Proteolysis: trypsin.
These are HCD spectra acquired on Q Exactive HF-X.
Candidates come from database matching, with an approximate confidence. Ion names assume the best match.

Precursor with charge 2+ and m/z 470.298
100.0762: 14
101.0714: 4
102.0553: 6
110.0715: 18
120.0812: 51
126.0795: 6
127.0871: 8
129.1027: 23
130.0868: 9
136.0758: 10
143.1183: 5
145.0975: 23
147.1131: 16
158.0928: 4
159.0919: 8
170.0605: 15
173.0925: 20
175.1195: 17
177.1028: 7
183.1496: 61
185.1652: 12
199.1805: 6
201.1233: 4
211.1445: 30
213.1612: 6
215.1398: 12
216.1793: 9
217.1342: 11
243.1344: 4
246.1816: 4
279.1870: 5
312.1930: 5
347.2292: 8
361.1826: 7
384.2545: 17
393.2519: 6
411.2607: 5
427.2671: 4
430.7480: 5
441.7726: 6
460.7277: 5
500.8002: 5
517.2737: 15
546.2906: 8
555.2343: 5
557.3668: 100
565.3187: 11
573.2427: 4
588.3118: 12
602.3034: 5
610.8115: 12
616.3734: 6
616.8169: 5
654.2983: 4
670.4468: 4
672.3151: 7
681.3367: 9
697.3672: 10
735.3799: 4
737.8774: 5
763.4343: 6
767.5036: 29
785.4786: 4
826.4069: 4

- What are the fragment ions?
  129.10 y(1)-H2O
130.09 y(1)-NH3
145.10 a(2)
147.11 y(1)
173.09 b(2)
246.18 y(2)
279.19 y(5)(2+)
312.19 internal-TPI
347.23 y(3)
384.25 y(7)(2+)
411.26 internal-PITV
557.37 y(5)
670.45 y(6)
767.50 y(7)

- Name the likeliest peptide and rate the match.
  ATPIPITVK, 99%

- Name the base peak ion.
  Peak at m/z 557.3668, assigned y(5): the last 5 residues (PITVK), charge 1+.

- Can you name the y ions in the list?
  y1, y2, y3, y5, y6 and y7.